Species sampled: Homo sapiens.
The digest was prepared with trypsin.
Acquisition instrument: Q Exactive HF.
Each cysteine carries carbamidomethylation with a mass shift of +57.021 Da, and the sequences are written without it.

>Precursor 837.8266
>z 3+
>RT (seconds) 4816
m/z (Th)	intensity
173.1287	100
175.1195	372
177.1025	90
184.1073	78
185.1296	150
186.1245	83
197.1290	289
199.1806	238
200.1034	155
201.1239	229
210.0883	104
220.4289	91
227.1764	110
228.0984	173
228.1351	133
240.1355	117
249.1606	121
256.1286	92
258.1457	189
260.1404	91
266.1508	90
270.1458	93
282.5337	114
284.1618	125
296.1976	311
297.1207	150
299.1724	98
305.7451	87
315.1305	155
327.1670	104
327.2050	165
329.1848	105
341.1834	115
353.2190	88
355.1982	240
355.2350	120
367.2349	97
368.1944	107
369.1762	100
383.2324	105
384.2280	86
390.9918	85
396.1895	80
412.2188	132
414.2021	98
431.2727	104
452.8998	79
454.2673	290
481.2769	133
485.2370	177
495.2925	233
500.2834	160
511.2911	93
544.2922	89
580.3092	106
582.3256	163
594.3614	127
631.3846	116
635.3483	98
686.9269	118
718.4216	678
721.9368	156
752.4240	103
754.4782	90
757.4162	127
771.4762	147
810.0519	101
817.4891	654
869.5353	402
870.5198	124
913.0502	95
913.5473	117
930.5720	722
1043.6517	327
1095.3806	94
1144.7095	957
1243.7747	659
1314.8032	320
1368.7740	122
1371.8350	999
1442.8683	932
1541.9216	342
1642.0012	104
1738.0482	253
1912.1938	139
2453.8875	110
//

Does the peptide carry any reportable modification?
The answer is no.

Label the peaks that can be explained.
  173.13 int(LS-CO)
  175.12 y1
  185.13 b2
  197.13 int(PV)
  199.18 int(LL-CO)
  200.10 int(AGA)
  201.12 int(LS)
  227.18 int(LL)
  228.14 int(VQ)
  240.14 int(LSG-H2O)
  256.13 int(ASP)
  258.15 int(LSG)
  266.15 int(SPV-H2O)
  284.16 int(SPV)
  296.20 int(PVV)
  299.17 int(VAGA)
  327.21 int(VVAG)
  329.18 b4
  355.20 int(VASP)
  367.23 int(PVVA)
  383.23 int(SPVV)
  412.22 b5-H2O
  431.27 y3
  495.29 int(PVVAGA)
  631.38 y5
  718.42 y6
  721.94 y14 2+
  771.48 y15 2+
  817.49 y7
  869.54 y17 2+
  913.05 y18 2+
  913.55 y8-NH3
  930.57 y8
  1043.65 y9
  1144.71 y10
  1243.77 y11
  1314.80 y12
  1371.84 y13
  1442.87 y14
  1541.92 y15
  1738.05 y17

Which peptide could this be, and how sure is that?
- ALSGTSVASPVVAGAVTLLVSTVQKR (99%)

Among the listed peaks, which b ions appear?
b2 and b4.

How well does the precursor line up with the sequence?
The computed m/z is 837.8217; the error is therefore +5.9 ppm.

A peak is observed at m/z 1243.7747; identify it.
m/z 1243.7747 = y11; the last 11 residues (VTLLVSTVQKR), charge 1+.